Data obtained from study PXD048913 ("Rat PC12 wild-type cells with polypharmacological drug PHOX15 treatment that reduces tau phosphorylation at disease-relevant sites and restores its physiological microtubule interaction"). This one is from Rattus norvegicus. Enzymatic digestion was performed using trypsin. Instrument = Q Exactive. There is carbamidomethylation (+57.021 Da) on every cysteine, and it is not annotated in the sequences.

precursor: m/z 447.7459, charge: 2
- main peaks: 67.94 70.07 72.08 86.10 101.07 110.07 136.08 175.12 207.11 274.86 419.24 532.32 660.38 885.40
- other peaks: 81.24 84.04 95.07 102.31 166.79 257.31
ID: AYQILMR (firm, 98%)
Elemental formula: C40H67N11O10S
Calculated mass: 893.4793 Da
Mass error: -2.3 ppm
Backbone bonds with an ion: 4 of 6
Measured neutral mass: 893.477 Da
Residues whose order the peaks leave open: A1-Y2, L5-M6
Fragment annotation: imm Q-NH3 84.04 | imm L/I 86.10 | imm Q 101.07 | imm Y 136.08 | y_1+ 175.12 | a_2+ 207.11 | y_3+ 419.24 | y_4+ 532.32 | y_5+ 660.38